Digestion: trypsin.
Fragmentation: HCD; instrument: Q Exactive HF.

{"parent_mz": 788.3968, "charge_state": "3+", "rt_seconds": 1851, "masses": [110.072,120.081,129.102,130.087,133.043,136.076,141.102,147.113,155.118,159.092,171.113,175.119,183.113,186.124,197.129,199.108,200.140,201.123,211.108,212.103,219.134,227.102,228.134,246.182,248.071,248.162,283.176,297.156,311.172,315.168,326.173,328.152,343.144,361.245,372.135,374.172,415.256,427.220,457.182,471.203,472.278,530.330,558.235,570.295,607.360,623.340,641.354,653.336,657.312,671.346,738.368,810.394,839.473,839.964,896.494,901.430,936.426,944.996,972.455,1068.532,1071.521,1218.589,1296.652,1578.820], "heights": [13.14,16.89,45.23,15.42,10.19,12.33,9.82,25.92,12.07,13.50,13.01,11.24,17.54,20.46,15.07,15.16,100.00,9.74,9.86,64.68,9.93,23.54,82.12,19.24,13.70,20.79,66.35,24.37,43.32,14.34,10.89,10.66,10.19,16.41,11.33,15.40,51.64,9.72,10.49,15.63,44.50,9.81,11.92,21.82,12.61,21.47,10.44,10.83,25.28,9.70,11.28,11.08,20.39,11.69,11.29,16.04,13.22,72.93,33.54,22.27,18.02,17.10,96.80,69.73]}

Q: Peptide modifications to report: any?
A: Yes; carbamidomethylation on C4.

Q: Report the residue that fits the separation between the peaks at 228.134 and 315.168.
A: Gap of 87.034 observed, consistent with residue mass 87.032 for serine (S).

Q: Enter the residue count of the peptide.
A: Its length is 21 residues.

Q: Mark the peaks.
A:
a2: 200.14
y11: 1296.65
b2: 228.13
y17(2+): 945.00
y14: 1578.82
PGK internal: 283.18
PN internal: 212.10
y1-H2O: 129.10
PNV internal: 311.17
y1: 147.11
b3-H2O: 297.16
y19(2+): 1068.53
y5: 623.34
y2: 248.16
GK internal: 186.12
LS-H2O internal: 183.11
immonium F: 120.08
y3: 361.25
y7: 901.43
C(+57.02)PNV internal: 471.20
y1-NH3: 130.09
VP internal: 197.13
b3: 315.17
SC(+57.02) internal: 248.07
VA internal: 171.11
PGKPQV internal: 607.36
immonium Y: 136.08
C(+57.02)PN internal: 372.14
y6: 738.37
b4-H2O: 457.18
immonium C(cam): 133.04
b2-NH3: 211.11
LS internal: 201.12

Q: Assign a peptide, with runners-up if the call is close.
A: NLSC(+57.02)PNVPGKPQVAYDFDLTK (99%)

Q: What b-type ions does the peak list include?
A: b2 and b3.

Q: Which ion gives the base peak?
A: Ion a2 is the peak at m/z 200.140: the first 2 residues (NL), charge 1+, minus CO.

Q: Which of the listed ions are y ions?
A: y1, y2, y3, y5, y6, y7, y11, y14, y17 and y19.

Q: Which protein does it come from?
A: Dihydroorotate dehydrogenase (fumarate) (URA1, P28272), residues 130 to 150.